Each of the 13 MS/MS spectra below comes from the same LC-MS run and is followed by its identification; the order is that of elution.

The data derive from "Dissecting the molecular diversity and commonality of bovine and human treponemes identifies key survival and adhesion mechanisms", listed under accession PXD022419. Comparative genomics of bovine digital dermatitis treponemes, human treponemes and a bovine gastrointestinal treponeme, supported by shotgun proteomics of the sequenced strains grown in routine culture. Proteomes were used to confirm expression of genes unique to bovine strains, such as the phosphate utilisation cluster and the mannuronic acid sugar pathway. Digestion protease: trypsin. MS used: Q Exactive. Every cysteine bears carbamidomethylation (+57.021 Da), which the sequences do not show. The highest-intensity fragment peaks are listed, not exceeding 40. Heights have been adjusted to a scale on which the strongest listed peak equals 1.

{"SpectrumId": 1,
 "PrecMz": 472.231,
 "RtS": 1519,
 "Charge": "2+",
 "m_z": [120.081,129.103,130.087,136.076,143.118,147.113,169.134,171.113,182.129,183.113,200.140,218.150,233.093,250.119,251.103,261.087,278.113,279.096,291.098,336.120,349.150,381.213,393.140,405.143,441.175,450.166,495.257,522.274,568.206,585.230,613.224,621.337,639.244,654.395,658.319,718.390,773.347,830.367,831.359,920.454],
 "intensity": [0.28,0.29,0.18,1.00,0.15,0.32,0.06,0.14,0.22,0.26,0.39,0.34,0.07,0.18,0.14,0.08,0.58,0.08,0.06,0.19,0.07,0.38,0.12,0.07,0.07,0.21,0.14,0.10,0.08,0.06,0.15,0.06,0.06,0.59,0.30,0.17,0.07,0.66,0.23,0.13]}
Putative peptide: IGDYNYAK 0.99
Cleavages seen: 7 of 7
Interpreted peaks: imm(Y) 136.076, y7 830.367, int YN 278.113, y2-H2O 200.140, y3 381.213, y2 218.150, y1 147.113, y5 658.319, y1-H2O 129.103, int GDYN 450.166, int GDY 336.120, int YN-CO 250.119, y1-NH3 130.087, a2 143.118, int DY-CO 251.103, y4 495.257, b2 171.113, int DYN 393.140, int DY 279.096, int NYA 349.150, int YNY 441.175, y6 773.347

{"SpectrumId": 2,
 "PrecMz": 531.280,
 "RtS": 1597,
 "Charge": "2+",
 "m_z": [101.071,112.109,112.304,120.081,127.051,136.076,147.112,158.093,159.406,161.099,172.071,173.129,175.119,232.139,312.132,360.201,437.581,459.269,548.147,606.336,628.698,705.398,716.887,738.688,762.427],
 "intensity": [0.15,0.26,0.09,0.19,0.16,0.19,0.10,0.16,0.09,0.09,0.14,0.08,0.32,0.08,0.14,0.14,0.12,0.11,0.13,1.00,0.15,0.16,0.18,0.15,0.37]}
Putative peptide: GNQGVFVQGR 0.99
Cleavages seen: 8 of 9
Interpreted peaks: y5 606.336, y7 762.427, y1 175.119, imm(F) 120.081, y1-NH3 158.093, y6 705.398, imm(Q) 101.071, y3 360.201, b2 172.071, y4 459.269, y2 232.139

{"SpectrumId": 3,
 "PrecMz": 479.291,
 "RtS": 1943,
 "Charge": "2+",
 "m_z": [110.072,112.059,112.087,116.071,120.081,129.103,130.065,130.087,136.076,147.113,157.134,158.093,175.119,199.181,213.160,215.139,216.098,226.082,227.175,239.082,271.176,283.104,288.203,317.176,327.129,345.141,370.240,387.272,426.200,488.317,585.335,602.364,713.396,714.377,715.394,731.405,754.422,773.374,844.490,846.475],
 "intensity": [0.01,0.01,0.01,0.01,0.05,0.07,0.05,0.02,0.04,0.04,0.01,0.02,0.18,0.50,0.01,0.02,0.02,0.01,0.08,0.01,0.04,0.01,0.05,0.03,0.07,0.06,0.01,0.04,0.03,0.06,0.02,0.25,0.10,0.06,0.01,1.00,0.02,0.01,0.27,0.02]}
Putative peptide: IIENTVLR 0.99
Cleavages seen: 7 of 7
Interpreted peaks: y6 731.405, a2 199.181, y7 844.490, y5 602.364, y1 175.119, y6-H2O 713.396, b2 227.175, int ENT-H2O 327.129, y6-NH3 714.377, y4 488.317, int ENT 345.141, y2 288.203, y2-NH3 271.176, y3 387.272, y5-NH3 585.335, int NT 216.098, y1-NH3 158.093, y3-NH3 370.240, int VL 213.160, imm(R-NH3) 112.087

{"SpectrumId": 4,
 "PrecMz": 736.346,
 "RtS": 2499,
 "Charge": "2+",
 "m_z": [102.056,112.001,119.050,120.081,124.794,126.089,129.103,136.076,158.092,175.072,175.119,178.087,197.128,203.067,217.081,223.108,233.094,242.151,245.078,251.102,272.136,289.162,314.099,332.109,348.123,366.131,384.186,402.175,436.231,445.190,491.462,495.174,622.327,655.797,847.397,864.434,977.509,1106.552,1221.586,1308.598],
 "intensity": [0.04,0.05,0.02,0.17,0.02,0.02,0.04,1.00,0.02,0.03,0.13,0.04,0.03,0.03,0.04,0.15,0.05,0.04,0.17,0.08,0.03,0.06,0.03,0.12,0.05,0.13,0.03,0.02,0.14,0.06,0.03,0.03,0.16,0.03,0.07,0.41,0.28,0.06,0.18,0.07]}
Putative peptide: YSDELQNSVFNR 0.99
Cleavages seen: 9 of 11
Interpreted peaks: imm(Y) 136.076, y7 864.434, y8 977.509, y10 1221.586, int DE 245.078, imm(F) 120.081, y5 622.327, a2 223.108, y3 436.231, y1 175.119, b3 366.131, int SDE 332.109, b2 251.102, y11 1308.598, y7-NH3 847.397, y9 1106.552, int SDEL 445.190, y2 289.162, b2-H2O 233.094, b3-H2O 348.123, imm(E) 102.056, int DE-CO 217.081, int LQ 242.151, int SDE-H2O 314.099, y2-NH3 272.136, b4 495.174, int SD-CO 175.072, int SD 203.067, y1-NH3 158.092

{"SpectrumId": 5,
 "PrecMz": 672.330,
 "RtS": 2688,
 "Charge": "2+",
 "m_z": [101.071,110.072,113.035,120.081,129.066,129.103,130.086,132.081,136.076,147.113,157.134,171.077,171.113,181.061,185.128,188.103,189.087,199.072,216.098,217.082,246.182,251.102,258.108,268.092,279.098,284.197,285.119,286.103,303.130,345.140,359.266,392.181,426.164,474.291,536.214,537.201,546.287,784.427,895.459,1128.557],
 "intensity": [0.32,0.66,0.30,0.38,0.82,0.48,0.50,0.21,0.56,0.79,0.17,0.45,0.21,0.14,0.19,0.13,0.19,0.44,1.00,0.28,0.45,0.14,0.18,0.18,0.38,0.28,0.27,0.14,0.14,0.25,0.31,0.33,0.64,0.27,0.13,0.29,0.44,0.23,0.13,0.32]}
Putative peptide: TNSEQFYDLVK 0.99
Cleavages seen: 7 of 10
Interpreted peaks: b2 216.098, y1 147.113, int FYD 426.164, imm(Y) 136.076, y1-NH3 130.086, y1-H2O 129.103, y2 246.182, b2-NH3 199.072, imm(F) 120.081, int YD 279.098, int YDL 392.181, imm(Q) 101.071, y9 1128.557, y3 359.266, int SE 217.082, b3-H2O 285.119, y4 474.291, int SEQ 345.140, y6 784.427, int SE-CO 189.087, int EQ 258.108, b3 303.130, int YD-CO 251.102, b3-NH3 286.103, y7-NH3 895.459, a2 188.103

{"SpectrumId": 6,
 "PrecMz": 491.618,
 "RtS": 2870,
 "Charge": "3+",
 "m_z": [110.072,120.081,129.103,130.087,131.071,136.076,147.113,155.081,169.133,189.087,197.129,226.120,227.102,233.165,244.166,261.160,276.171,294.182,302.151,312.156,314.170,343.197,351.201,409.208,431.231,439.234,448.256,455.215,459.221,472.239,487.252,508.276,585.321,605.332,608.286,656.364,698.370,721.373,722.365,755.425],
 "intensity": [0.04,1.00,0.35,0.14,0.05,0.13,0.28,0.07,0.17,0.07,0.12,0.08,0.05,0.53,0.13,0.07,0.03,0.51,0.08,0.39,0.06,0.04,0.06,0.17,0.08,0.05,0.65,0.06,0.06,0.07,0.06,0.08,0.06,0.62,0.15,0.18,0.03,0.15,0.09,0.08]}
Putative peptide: VDKEIAVIPVDFK 0.99
Cleavages seen: 10 of 12
Interpreted peaks: imm(F) 120.081, y5 605.332, y2 294.182, int PVD 312.156, y1-H2O 129.103, y1 147.113, b6 656.364, int PV-CO 169.133, y3 409.208, y1-NH3 130.087, int PV 197.129, b7 755.425, y4 508.276, b4 472.239, y6-NH3++ 351.201, int PVDF 459.221, b4-NH3 455.215, int EIA 314.170, b5 585.321, b3 343.197, y2-H2O 276.171

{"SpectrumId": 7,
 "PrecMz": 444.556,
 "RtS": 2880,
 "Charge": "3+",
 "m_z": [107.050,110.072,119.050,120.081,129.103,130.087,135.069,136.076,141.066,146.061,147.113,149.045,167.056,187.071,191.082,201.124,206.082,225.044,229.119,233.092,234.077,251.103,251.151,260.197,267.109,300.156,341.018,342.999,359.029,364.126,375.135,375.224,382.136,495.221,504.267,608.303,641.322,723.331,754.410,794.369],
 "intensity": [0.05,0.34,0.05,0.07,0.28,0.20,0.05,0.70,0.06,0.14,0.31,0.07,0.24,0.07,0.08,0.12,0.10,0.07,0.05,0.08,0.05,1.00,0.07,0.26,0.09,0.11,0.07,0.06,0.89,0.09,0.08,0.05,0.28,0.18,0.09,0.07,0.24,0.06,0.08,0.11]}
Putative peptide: DYADLLHEDLK 0.99
Cleavages seen: 6 of 10
Interpreted peaks: a2 251.103, imm(Y) 136.076, imm(H) 110.072, y1 147.113, y1-H2O 129.103, int HED 382.136, y2 260.197, y5 641.322, y1-NH3 130.087, int LHED 495.221, int DL-CO 201.124, int ADL 300.156, int HE 267.109, y4 504.267, int HED-H2O 364.126, y6 754.410, int LH 251.151, int AD 187.071, y3 375.224, int DL 229.119

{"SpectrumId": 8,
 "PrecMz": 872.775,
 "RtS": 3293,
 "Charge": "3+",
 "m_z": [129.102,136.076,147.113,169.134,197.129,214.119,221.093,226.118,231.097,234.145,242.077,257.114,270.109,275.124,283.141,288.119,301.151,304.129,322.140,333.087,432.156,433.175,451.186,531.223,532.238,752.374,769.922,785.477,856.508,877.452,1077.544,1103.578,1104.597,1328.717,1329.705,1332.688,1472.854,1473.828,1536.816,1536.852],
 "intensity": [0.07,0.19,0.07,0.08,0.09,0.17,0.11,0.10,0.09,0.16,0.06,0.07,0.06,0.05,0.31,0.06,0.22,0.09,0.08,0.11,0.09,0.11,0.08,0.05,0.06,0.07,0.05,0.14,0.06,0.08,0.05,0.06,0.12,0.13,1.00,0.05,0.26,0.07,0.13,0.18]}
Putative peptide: YGTEVVDCGVPVLSM(ox)HAPVEIISK 0.90
Cleavages seen: 8 of 23
Interpreted peaks: y14-CH4SO 1472.854, imm(Y) 136.076, y14 1536.852, y2 234.145, y7 785.477, b2 221.093, int DCG 333.087, b4-H2O 433.175, b3-H2O 304.129, int VDCG 432.156, b3 322.140, b4 451.186, y1 147.113, y1-H2O 129.102, y8 856.508, int GTE-H2O 270.109, b5-H2O 532.238, int GTE 288.119

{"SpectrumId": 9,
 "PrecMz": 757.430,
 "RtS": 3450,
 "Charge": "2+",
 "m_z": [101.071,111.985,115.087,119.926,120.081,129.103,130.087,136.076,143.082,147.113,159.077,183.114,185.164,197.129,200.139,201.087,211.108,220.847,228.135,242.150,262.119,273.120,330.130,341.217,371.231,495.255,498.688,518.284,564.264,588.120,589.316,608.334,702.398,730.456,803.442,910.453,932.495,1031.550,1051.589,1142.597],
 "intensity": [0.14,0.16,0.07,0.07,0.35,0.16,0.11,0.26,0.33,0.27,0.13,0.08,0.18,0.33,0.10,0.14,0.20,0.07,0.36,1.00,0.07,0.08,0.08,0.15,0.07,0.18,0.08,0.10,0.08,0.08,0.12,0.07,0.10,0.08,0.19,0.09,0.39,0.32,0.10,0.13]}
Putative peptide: AAVIQVETIAEELK 0.99
Cleavages seen: 9 of 13
Interpreted peaks: b3 242.150, y8 932.495, int QV 228.135, b2 143.082, y9 1031.550, y1 147.113, y7 803.442, y1-H2O 129.103, int VIQ 341.217, imm(Q) 101.071, int AE 201.087, y10-NH3 1142.597, y5 589.316, y1-NH3 130.087, int QV-CO 200.139, y4 518.284, y6 702.398, int AEE 330.130, a2 115.087, y3-H2O 371.231

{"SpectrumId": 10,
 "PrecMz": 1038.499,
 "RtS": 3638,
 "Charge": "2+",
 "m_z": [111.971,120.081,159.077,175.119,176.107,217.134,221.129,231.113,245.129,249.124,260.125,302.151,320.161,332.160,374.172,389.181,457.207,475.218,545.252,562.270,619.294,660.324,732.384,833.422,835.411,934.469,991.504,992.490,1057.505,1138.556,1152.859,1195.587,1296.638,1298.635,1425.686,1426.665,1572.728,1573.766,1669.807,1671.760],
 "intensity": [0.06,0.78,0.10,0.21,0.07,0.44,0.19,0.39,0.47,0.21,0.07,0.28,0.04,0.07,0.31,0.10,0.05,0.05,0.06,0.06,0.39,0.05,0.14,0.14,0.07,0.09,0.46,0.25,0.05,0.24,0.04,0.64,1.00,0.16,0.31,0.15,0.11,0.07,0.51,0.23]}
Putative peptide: FTASPFETGFGTTIGNCLR 0.99
Cleavages seen: 15 of 18
Interpreted peaks: y12 1296.638, imm(F) 120.081, y11 1195.587, y15 1669.807, int PF 245.129, y9 991.504, int PF-CO 217.134, y5 619.294, b2-H2O 231.113, int PFE 374.172, y13 1425.686, b3-H2O 302.151, y10 1138.556, y1 175.119, b2 249.124, a2 221.129, y7 833.422, y6 732.384, y14 1572.728, int AS 159.077, b4-H2O 389.181, y8 934.469, int SPF 332.160, y15++ 835.411, int TAS 260.125, y4 562.270, y4-NH3 545.252, int PFET 475.218, b3 320.161

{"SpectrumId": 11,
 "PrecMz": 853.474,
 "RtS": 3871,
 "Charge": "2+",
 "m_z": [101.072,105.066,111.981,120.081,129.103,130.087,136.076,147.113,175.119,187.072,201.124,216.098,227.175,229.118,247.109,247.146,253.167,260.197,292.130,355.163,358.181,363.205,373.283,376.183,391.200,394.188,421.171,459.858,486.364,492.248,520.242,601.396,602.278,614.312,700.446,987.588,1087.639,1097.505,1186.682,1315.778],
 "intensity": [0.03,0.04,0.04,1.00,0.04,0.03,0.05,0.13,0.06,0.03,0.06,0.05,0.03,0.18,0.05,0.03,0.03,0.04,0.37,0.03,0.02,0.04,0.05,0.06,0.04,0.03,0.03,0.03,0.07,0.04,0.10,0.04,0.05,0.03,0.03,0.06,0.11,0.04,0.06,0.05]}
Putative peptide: SGFVEVTGQTVDILLK 0.99
Cleavages seen: 9 of 15
Interpreted peaks: imm(F) 120.081, b3 292.130, int VE 229.118, y1 147.113, y10 1087.639, b5 520.242, y4 486.364, int VT 201.124, y3 373.283, y1-H2O 129.103, a5 492.248, b4 391.200, y2 260.197, y5 601.396, a4 363.205, y1-NH3 130.087, int IL 227.175, imm(Q) 101.072, int FV 247.146

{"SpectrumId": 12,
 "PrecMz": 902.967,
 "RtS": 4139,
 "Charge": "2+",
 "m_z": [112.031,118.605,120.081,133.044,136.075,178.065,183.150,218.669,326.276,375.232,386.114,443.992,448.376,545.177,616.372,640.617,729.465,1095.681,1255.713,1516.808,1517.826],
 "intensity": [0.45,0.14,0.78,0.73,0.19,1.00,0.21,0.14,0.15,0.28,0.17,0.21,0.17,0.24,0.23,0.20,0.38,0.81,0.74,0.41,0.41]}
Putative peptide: CQGGFCGPLVLQILSR 0.90
Cleavages seen: 6 of 15
Interpreted peaks: y10 1095.681, imm(F) 120.081, y11 1255.713, a1 133.044, y14 1516.808, y6 729.465, y3 375.232, y5 616.372, b4-NH3 386.114

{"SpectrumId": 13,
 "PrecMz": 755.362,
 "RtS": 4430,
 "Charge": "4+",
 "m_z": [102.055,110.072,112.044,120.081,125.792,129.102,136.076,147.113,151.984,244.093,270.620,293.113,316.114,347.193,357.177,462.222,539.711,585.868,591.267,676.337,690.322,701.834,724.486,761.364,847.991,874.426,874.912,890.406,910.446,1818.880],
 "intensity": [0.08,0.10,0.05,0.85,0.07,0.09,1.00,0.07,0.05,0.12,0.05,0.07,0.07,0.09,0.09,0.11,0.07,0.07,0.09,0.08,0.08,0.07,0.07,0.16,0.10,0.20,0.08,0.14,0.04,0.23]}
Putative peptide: ENILHSMYPHPTVVEAFYEAVEDAEK 0.90
Cleavages seen: 11 of 25
Interpreted peaks: imm(Y) 136.076, imm(F) 120.081, b16 1818.880, b15++ 874.426, y7 761.364, y8 890.406, b2 244.093, y4 462.222, imm(H) 110.072, y1-H2O 129.102, y3 347.193, y5 591.267, b3 357.177, a1 102.055, b6-H2O 676.337, y6 690.322, b12-H2O++ 701.834, int EDA 316.114, int YE 293.113, y1 147.113